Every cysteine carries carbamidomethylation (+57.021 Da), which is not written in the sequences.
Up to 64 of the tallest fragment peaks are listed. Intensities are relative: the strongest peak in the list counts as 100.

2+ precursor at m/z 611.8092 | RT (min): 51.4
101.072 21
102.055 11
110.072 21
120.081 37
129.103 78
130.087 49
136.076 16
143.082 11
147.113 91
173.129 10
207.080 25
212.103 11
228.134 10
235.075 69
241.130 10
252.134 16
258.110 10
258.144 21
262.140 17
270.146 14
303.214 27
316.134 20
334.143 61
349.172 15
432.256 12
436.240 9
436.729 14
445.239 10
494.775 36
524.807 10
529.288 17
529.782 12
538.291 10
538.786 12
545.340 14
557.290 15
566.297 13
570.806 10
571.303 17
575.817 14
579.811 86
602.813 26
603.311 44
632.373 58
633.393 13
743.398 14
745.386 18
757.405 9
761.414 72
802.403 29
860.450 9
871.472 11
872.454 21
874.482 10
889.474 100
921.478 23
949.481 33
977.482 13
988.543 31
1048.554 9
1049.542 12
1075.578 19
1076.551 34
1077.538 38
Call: M(ox)SVQESLERK (confidence 99%)
Elemental formula: C49H87N15O19S | Precursor mass error: +1.2 ppm | Taxon: Homo sapiens | Neutral mass: 1221.604 Da
Explained peaks: 101.072 (imm. Q), 102.055 (imm. E), 129.103 (y1-H2O), 130.087 (y1-NH3), 147.113 (y1), 207.080 (a2), 228.134 (VQ internal), 235.075 (b2), 258.110 (QE internal), 270.146 (b3-CH4SO), 303.214 (y2), 316.134 (b3-H2O), 334.143 (b3), 432.256 (y3), 436.240 (y7-H2O^2+), 436.729 (y7-NH3^2+), 445.239 (y7^2+), 494.775 (y8^2+), 529.288 (y9-H2O^2+), 529.782 (y9-NH3^2+), 538.291 (y9^2+), 545.340 (y4), 579.811 (p-CH4SO^2+), 632.373 (y5), 761.414 (y6), 871.472 (y7-H2O), 872.454 (y7-NH3), 889.474 (y7), 988.543 (y8), 1075.578 (y9)

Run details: This sample is of Homo sapiens origin. Experimental condition: method: Q Exactive, LC-MS/MS. Fragmentation was carried out by HCD.